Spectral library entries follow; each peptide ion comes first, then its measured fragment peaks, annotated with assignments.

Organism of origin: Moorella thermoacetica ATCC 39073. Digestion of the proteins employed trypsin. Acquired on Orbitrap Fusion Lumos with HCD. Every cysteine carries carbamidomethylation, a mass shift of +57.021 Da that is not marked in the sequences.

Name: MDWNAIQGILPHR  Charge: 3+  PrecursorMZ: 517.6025
120.081 → 23
129.103 → 15
130.086 → 10
136.076 → 17
147.113 → 16
157.134 → 10
158.092 → 12 (y1-NH3)
159.092 → 34 (immonium W)
171.113 → 10
173.129 → 89
175.119 → 33 (y1)
178.237 → 14
178.256 → 19
183.149 → 10
185.129 → 10
185.165 → 53
186.087 → 15
187.145 → 12
193.098 → 10
199.108 → 12
201.069 → 14
201.124 → 15
205.120 → 10 (y3²⁺)
212.103 → 21
213.159 → 19
215.139 → 17
230.115 → 11
247.076 → 17 (b2)
258.109 → 10
294.182 → 15
299.173 → 10 (int NAI)
301.130 → 12
302.117 → 11
312.189 → 11
341.218 → 13
372.164 → 16 (int WNA)
401.736 → 13
402.224 → 19
407.268 → 11
409.231 → 100 (y3)
416.270 → 14
416.773 → 94
424.252 → 14
425.273 → 14
442.268 → 14
450.232 → 20
467.722 → 13
487.195 → 20 (int DWNA)
490.721 → 11
499.291 → 11
500.285 → 15
503.236 → 16
521.357 → 11
522.315 → 55 (y4)
526.234 → 24
538.753 → 25
539.259 → 33
547.202 → 11 (b4)
567.267 → 12
574.745 → 82
575.247 → 90
583.258 → 34
583.760 → 35
600.940 → 11
601.202 → 12 (b5-NH3)
603.256 → 12
603.765 → 9
618.232 → 31 (b5)
624.294 → 11
624.786 → 10
625.277 → 14
634.292 → 11
634.440 → 22
635.402 → 12 (y5)
661.296 → 10
672.288 → 10
673.285 → 18
673.787 → 28
680.801 → 11
682.295 → 26
682.793 → 31
691.312 → 19
692.421 → 89 (y6)
703.783 → 13
707.322 → 12
716.295 → 10
729.309 → 9
734.486 → 11
735.483 → 24
737.813 → 16
738.308 → 26
746.818 → 22
747.318 → 24
755.833 → 10
803.468 → 19
820.480 → 72 (y7)
831.538 → 15
832.539 → 63
933.565 → 15 (y8)
1004.606 → 10 (y9)
Match confidence: 99%